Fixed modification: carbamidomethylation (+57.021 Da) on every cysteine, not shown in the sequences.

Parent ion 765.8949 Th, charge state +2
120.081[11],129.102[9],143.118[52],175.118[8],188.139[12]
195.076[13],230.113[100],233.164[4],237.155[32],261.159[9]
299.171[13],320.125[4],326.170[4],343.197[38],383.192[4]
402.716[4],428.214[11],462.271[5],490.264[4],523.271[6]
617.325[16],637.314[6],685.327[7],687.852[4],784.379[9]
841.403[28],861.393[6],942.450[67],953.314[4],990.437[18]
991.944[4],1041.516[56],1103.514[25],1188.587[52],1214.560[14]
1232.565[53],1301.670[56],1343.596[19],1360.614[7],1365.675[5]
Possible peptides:
1) TQLFVTGFNSSTTK	confident, 99%
Mods: none
Monoisotopic mass: 1529.7726 Da
Matched intensity: 58%
Protein's organism: Schistosoma mansoni
Explained peaks: 523.27 = y(5), 637.31 = y(6), 784.38 = y(7), 841.40 = y(8), 942.45 = y(9), 1041.52 = y(10), 1188.59 = y(11), 1301.67 = y(12), 230.11 = b(2), 343.20 = b(3), 490.26 = b(4), 129.10 = y(1)-H2O, 326.17 = b(3)-NH3, 462.27 = a(4), 233.16 = int LF-CO, 261.16 = int LF, 120.08 = F immonium

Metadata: Sample organism: Schistosoma mansoni. The sample: material: esophageal fragment of adult worm; time: adult, 45 days after mouse infection. The sample was digested using trypsin. Measurements were performed with Q Exactive HF as the instrument.